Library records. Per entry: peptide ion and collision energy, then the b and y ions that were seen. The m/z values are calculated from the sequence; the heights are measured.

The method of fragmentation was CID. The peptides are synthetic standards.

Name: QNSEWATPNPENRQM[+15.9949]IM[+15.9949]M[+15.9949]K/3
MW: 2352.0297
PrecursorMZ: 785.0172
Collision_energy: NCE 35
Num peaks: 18
441.184 6 y3
459.183 3 b4
550.256 5 y8++
645.263 3 b5
663.304 12 y10++
701.303 2 y5
716.300 3 b6
720.326 3 y11++
762.845 8 b13++
768.852 100 y12++
817.348 3 b7
819.376 77 y13++
854.894 92 y14++
900.392 2 b15++
947.934 62 y15++
1012.455 14 y16++
1055.971 34 y17++
1112.993 3 y18++

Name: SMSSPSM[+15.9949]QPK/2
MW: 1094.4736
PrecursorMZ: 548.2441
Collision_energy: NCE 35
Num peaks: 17
219.080 28 b2
244.166 14 y2
306.112 16 b3
352.176 26 y6++
372.224 7 y3
393.144 11 b4
395.692 5 y7++
439.208 67 y8++
490.197 1 b5
519.260 35 y4
606.292 4 y5
703.344 83 y6
724.264 4 b7
790.376 27 y7
852.323 15 b8
877.408 100 y8
949.375 5 b9

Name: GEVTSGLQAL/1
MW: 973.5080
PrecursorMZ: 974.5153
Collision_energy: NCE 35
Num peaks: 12
331.198 2 y3
387.187 1 b4
444.282 2 y4
474.219 1 b5
501.303 3 y5
531.241 2 b6
588.335 11 y6
644.325 27 b7
689.383 13 y7
772.384 41 b8
788.451 6 y8
843.421 100 b9

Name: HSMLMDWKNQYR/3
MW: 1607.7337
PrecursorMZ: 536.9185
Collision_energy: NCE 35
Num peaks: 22
175.119 1 y1
225.098 3 b2
290.646 1 y4++
338.182 4 y2
354.693 5 y5++
356.139 7 b3
447.733 100 y6++
466.241 4 y3
469.223 3 b4
505.246 2 y7++
515.236 2 b8++
570.766 2 y8++
580.284 30 y4
600.263 2 b5
627.308 2 y9++
692.829 13 y10++
708.379 6 y5
715.290 50 b6
717.818 5 b11++
736.345 25 y11++
894.458 2 y6
901.370 5 b7

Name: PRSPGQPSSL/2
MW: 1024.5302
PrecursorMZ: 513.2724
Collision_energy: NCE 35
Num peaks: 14
219.134 6 y2
254.161 7 b2
341.193 7 b3
360.693 5 b7++
403.219 73 y4
404.209 22 b8++
447.725 24 b9++
495.267 29 b5
531.277 2 y5
623.326 100 b6
685.352 7 y7
772.384 5 y8
807.411 4 b8
894.443 2 b9

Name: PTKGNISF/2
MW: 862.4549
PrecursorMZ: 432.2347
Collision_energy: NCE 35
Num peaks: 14
166.086 74 y1
199.108 9 b2
253.118 95 y2
306.179 7 b6++
327.203 63 b3
333.184 2 y6++
349.695 84 b7++
366.202 5 y3
498.267 12 b5
537.267 2 y5
611.351 100 b6
665.362 33 y6
698.383 91 b7
766.409 30 y7

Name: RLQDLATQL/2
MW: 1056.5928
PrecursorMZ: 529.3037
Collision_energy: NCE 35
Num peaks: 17
257.143 2 b4++
260.160 23 y2
270.192 2 b2
349.203 6 b6++
361.208 45 y3
398.251 15 b3
399.727 44 b7++
432.245 21 y4
463.756 78 b8++
513.278 6 b4
545.329 2 y5
626.362 36 b5
660.356 5 y6
697.399 100 b6
788.415 1 y7
798.447 50 b7
926.505 17 b8

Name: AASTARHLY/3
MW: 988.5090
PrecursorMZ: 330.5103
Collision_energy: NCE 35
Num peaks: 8
143.081 7 b2
182.081 2 y1
295.165 2 y2
348.183 1 b7++
380.709 2 y6++
404.725 5 b8++
424.225 100 y7++
459.743 29 y8++

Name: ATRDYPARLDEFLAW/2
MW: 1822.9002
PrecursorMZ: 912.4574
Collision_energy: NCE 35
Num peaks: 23
276.134 1 y2
329.193 3 b3
444.220 42 b4
466.241 6 b8++
536.287 2 y4
580.296 100 b10++
607.283 7 b5
644.818 25 b11++
665.329 2 y5
704.336 5 b6
718.352 9 b12++
775.373 35 b7
780.356 1 y6
810.412 25 b14++
826.415 5 y13++
876.939 1 y14++
931.474 2 b8
1049.542 2 y8
1120.579 2 y9
1159.585 9 b10
1217.631 13 y10
1380.695 58 y11
1495.722 6 y12

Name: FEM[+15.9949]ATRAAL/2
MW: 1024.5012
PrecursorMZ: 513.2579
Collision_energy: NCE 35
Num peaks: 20
203.139 7 y2
215.642 3 y4++
274.176 7 y3
277.118 31 b2
375.202 24 y7++
376.673 9 b6++
412.192 76 b7++
424.154 26 b3
430.277 14 y4
439.724 17 y8++
447.711 100 b8++
495.191 77 b4
531.325 41 y5
596.238 1 b5
602.362 33 y6
749.397 60 y7
752.340 13 b6
823.377 24 b7
878.440 1 y8
894.414 14 b8